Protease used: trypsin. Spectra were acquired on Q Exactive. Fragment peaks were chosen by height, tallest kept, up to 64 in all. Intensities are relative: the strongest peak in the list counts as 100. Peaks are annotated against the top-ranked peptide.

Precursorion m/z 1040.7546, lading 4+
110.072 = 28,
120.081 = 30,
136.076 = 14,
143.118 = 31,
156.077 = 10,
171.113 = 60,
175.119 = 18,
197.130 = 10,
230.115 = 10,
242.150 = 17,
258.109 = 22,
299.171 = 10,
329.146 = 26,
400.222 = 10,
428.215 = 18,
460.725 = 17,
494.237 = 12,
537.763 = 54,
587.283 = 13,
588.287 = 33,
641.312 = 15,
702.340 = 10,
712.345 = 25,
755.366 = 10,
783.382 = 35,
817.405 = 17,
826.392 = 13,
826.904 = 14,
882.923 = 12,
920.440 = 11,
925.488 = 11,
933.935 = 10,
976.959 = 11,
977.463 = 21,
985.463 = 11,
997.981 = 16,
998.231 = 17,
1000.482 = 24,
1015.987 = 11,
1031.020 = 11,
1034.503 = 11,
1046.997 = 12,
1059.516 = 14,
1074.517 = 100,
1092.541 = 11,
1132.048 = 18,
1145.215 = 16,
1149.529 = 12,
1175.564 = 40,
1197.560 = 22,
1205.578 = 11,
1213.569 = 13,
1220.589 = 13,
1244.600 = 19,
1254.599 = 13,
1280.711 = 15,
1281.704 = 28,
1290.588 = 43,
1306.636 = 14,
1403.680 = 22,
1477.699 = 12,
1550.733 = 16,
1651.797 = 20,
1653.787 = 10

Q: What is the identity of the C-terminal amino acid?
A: Residue: arginine (R).

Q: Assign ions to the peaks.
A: y10 (1074.517); b2 (171.113); y10^2+ (537.763); y12 (1290.588); y11 (1175.564); y7 (783.382); y11^2+ (588.287); a2 (143.118); imm(F) (120.081); imm(H) (110.072); int AAGE (329.146); y6 (712.345); y13 (1403.680); int AGE (258.109); y9 (977.463); y15 (1651.797); b5 (428.215); y1 (175.119); y8^2+ (460.725); b17^2+ (817.405); b3 (242.150); y14 (1550.733); y5 (641.312); imm(Y) (136.076); y15^2+ (826.392); y4 (494.237); y8 (920.440); b12 (1092.541); y13^2+ (702.340); int TQ (230.115); b4 (299.171); a5 (400.222)

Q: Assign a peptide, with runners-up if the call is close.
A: VAAGEAGGITQHIGAYHVETDNGM[Oxidation]ITFLDTPGHAAFTSMR
Confidence: high, 90%